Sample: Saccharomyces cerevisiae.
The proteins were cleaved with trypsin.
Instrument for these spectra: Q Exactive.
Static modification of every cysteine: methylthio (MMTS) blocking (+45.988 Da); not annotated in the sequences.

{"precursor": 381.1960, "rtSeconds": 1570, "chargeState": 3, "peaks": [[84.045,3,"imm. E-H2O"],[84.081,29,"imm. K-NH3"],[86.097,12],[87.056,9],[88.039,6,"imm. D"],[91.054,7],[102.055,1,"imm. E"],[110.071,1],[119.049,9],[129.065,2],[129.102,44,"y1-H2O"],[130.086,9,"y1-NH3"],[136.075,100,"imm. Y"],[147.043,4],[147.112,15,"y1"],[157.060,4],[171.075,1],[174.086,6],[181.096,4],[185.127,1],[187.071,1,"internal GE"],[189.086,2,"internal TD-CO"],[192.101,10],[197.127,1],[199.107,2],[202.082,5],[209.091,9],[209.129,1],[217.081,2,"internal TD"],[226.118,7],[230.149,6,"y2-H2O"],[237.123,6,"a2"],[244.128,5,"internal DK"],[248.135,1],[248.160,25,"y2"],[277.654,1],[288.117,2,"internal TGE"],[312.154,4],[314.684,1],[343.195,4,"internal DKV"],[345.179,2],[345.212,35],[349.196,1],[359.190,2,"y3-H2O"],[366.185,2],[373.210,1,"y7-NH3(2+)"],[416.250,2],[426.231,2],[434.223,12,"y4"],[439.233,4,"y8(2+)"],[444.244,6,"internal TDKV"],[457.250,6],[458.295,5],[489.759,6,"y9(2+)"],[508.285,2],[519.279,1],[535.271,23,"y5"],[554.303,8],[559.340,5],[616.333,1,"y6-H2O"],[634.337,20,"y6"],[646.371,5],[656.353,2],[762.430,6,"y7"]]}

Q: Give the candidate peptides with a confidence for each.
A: YTDKVTGETK
Certainty: almost certain

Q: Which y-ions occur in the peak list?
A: y1, y2, y4, y5, y6, y7, y8 and y9.